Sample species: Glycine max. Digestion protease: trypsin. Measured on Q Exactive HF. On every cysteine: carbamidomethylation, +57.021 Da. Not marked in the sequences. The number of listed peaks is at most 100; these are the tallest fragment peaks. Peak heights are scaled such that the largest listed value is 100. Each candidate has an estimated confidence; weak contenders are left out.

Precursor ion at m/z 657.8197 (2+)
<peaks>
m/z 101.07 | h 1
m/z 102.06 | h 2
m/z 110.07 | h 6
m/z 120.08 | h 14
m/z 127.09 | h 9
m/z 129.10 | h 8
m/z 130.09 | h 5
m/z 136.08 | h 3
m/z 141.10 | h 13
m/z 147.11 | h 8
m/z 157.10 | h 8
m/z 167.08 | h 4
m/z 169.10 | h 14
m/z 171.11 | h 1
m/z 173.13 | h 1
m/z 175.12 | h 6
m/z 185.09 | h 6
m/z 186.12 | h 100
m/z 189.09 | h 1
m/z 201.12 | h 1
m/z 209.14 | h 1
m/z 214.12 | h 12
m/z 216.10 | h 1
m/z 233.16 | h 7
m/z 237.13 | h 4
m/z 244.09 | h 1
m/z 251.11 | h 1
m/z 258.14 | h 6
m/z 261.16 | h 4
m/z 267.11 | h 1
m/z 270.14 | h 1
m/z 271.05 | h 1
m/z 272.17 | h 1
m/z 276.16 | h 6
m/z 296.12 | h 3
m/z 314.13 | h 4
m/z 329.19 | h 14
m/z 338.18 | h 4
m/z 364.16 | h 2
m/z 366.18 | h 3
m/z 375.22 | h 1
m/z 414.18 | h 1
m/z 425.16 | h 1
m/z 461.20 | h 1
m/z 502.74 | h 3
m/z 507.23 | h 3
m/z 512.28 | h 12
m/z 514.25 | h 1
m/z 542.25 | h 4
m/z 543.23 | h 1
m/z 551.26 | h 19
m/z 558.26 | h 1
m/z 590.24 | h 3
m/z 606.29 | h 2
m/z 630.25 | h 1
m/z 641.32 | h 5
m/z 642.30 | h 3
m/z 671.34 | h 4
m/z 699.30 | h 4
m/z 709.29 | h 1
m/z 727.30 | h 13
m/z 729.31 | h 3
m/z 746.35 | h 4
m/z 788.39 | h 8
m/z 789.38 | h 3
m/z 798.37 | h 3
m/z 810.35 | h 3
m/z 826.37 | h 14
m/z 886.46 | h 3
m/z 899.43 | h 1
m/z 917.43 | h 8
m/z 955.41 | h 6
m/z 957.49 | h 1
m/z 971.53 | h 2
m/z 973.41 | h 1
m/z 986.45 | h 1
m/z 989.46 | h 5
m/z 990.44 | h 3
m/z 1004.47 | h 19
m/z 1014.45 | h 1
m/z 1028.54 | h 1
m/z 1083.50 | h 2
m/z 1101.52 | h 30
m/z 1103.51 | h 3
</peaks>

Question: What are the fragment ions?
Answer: 147.11 y1, 276.16 y2, 375.22 y3, 512.28 y4, 641.32 y5, 788.39 y6, 917.43 y7, 1004.47 y8, 502.74 y8^2+, 1101.52 y9, 551.26 y9^2+, 214.12 b2, 129.10 y1-18, 130.09 y1-17, 258.14 y2-18, 899.43 y7-18, 986.45 y8-18, 1083.50 y9-18, 186.12 a2, 157.10 int. PS-28, 167.08 int. PS-18, 185.09 int. PS, 209.14 int. HV-28, 237.13 int. HV, 267.11 int. EH, 296.12 int. PSE-18, 314.13 int. PSE, 366.18 int. EHV, 414.18 int. FEH, 461.20 int. PSEF, 590.24 int. PSEFE, 727.30 int. PSEFEH, 102.06 imm(E), 110.07 imm(H), 120.08 imm(F)

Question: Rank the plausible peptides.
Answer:
1) NVPSEFEHVEK (prob. 99%)

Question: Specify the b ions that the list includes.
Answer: b2.

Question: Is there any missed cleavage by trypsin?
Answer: None.

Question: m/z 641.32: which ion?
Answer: Assignment for m/z 641.32: y5, i.e. the last 5 residues (EHVEK), charge 1+.

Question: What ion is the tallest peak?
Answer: m/z 186.12 is due to a2, that is, the first 2 residues (NV), charge 1+, minus CO.